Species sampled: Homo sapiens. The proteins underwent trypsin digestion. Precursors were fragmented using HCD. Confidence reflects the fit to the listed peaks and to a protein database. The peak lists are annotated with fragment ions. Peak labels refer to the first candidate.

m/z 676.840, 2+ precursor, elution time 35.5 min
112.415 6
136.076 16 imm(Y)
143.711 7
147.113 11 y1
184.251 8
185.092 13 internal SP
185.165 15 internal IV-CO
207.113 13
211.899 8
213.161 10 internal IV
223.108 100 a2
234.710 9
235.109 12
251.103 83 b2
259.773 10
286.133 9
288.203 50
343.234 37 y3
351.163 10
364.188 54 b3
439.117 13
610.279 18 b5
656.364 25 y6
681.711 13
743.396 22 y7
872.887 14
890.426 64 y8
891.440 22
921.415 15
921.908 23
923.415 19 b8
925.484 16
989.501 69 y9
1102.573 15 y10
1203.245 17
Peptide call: SYIVM(ox)SPESPVK (confidence 99%)
PTMs: oxidation on M5
Monoisotopic mass: 1351.6694 Da
Matched intensity: 67%
From protein: Zinc finger and BTB domain-containing protein 44 (ZBTB44, Q8NCP5)
Location: 186-197
Order taken from the database: S1-Y2, P7-E8, P10-V11